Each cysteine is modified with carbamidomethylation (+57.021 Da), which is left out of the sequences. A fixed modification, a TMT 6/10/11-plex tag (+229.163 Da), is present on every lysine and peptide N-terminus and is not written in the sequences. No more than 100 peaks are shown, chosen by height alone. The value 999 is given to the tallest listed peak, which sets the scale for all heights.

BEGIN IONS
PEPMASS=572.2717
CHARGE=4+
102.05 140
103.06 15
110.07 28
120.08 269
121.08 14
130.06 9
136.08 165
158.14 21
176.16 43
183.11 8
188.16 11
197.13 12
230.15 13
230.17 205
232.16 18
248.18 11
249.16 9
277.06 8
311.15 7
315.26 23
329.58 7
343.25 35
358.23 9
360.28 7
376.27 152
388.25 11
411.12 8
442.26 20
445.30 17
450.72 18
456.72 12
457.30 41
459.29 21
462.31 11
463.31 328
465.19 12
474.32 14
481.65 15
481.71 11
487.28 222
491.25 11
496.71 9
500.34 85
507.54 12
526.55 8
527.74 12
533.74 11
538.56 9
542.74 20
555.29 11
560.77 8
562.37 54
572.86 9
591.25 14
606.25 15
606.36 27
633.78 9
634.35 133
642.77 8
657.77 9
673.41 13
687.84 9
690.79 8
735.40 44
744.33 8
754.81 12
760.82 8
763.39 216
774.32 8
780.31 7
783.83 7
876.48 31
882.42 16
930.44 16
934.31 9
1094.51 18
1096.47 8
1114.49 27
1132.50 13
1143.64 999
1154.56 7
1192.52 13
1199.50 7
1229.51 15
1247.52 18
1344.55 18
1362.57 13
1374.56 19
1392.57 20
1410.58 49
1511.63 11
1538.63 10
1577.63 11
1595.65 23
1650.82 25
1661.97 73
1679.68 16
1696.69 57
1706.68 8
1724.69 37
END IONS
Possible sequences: {"WAFEIYDSDGSGEVSK, carrying a calcium ion in place of two protons (+37.947 Da) at an undetermined site": "90%"}
Neutral mass: 2285.058 Da
Fragment annotation: 102.05 imm(E) | 120.08 imm(F) | 121.08 imm(F) isotope | 136.08 imm(Y) | 230.17 cleaved tag | 232.16 y2++ | 376.27 y1 | 388.25 a1 | 445.30 y2-H2O | 459.29 a2 | 463.31 y2 | 487.28 b2 | 562.37 y3 | 606.36 a3 | 634.35 b3 | 673.41 y4-H2O | 735.40 a4 | 763.39 b4 | 876.48 b5 | 1114.49 y9-H2O | 1132.50 y9 | 1154.56 b7 | 1229.51 y10-H2O | 1247.52 y10 | 1392.57 y11-H2O | 1410.58 y11 | 1538.63 b11 | 1577.63 b12-H2O | 1595.65 b12 | 1696.69 a13 | 1706.68 b13-H2O | 1724.69 b13

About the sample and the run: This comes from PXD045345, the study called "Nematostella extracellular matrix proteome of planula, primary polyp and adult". The analysed material came from Nematostella vectensis. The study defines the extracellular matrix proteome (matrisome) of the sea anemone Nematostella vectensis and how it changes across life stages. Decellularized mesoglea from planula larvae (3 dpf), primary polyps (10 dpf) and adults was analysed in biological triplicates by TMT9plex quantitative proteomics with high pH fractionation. Recorded for this sample: material: decellularized mesoglea (extracellular matrix). Proteolysis was carried out with trypsin. Recorded on Q Exactive.